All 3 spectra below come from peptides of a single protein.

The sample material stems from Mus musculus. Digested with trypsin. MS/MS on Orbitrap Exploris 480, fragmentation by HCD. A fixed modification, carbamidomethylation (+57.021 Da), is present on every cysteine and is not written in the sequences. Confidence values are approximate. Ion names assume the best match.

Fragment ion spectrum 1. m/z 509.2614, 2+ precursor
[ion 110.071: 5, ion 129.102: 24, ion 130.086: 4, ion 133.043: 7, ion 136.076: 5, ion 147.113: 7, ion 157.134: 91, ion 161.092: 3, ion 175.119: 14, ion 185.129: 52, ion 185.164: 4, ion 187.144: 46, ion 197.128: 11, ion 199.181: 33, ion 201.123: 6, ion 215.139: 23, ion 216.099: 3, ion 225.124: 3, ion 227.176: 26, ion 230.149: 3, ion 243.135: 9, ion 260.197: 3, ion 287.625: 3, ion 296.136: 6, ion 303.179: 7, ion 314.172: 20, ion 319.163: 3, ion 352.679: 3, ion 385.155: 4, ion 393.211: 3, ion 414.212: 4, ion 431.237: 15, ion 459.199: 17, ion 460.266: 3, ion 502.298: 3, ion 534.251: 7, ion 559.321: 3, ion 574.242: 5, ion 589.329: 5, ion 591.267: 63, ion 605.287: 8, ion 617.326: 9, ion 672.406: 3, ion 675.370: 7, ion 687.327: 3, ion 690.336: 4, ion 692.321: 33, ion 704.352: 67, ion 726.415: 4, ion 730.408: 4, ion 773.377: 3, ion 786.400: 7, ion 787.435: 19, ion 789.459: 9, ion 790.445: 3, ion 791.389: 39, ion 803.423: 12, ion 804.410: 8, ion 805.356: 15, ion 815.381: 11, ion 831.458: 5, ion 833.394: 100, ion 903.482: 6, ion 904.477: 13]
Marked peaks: 133.043: imm. C(cam); 157.134: a2; 175.119: y1; 185.129: b2; 215.139: int. LE-CO; 225.124: int. LE-H2O; 243.135: int. LE; 287.625: y4-NH3++; 296.136: y4++; 303.179: y2; 314.172: b3; 352.679: y5++; 414.212: y3-NH3; 431.237: y3; 574.242: y4-NH3; 591.267: y4; 687.327: y5-NH3; 704.352: y5; 815.381: y6-H2O; 833.394: y6
Best candidate: ALEICQQR - very high, 99%

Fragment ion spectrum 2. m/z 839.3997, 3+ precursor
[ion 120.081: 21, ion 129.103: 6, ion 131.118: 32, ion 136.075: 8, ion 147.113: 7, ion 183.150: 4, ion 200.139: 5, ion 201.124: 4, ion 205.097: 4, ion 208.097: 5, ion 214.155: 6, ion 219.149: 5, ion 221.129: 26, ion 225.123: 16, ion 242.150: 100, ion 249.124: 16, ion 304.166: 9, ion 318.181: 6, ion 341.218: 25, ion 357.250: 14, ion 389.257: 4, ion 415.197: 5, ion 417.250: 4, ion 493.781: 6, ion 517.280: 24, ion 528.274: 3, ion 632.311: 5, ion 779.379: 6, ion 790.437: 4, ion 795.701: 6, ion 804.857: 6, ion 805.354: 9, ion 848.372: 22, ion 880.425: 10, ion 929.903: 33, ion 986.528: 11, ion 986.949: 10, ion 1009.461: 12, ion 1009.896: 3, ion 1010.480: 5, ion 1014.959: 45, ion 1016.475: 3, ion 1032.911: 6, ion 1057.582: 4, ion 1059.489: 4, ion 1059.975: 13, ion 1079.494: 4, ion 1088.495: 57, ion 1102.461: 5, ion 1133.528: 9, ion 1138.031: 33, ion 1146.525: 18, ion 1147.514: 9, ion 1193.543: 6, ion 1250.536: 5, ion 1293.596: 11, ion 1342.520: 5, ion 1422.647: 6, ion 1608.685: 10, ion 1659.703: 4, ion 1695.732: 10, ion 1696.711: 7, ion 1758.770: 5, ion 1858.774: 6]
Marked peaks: 120.081: imm. F; 129.103: y1-H2O; 136.075: imm. Y; 147.113: y1; 205.097: int. FG; 214.155: a2; 221.129: int. TF-CO; 225.123: b2-NH3; 242.150: b2; 249.124: int. TF; 304.166: int. VFG; 318.181: int. FGL; 341.218: b3; 357.250: y3; 417.250: int. VFGL; 517.280: y4; 528.274: b5-NH3; 632.311: y5; 779.379: y6; 804.857: y13++; 805.354: y13++ isotope; 848.372: y14++; 880.425: y7; 929.903: y15++; 1009.461: y8; 1014.959: y17++; 1079.494: y18-H2O++; 1088.495: y18++; 1138.031: y19++; 1146.525: y9; 1193.543: y20-NH3++; 1293.596: y10; 1422.647: y11; 1608.685: y13; 1695.732: y14; 1858.774: y15
Best candidate: LQVFGLYSGEEFHETFDCPIK - very high, 99%

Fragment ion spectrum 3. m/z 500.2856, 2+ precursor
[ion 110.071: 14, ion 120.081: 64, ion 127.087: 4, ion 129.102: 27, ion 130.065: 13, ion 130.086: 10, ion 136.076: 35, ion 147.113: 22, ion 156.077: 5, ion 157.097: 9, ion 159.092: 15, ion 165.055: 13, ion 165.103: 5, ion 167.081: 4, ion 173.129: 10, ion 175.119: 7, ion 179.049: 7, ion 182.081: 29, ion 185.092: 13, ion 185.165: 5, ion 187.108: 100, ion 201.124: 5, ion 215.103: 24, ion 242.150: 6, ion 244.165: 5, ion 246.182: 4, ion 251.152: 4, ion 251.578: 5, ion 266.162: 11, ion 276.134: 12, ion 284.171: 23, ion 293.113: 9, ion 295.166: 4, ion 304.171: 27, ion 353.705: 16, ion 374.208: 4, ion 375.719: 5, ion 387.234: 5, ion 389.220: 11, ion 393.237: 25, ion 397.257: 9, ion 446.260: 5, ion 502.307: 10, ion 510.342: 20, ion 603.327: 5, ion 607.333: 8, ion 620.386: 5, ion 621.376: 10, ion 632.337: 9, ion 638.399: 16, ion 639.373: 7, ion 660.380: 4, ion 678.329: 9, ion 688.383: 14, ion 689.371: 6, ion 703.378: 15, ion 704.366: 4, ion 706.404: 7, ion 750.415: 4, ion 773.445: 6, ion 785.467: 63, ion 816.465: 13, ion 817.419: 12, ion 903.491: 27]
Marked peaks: 110.071: imm. H; 120.081: imm. F; 129.102: y1-H2O; 130.086: y1-NH3; 147.113: y1; 187.108: a2; 215.103: b2; 242.150: int. QL; 251.152: int. IH; 266.162: y2-H2O; 276.134: int. FQ; 284.171: y2; 389.220: int. FQL; 393.237: y6++; 397.257: y3; 510.342: y4; 621.376: y5-NH3; 638.399: y5; 785.467: y6
Best candidate: DVFQLIHK - very high, 99%

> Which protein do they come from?
Vacuolar protein sorting-associated protein 41 homolog (Vps41, Q5KU39).

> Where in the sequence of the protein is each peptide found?
LQVFGLYSGEEFHETFDCPIK (107-127), DVFQLIHK (537-544), ALEICQQR (642-649).

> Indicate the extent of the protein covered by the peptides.
Covered: 37 of 853 residues = 4%.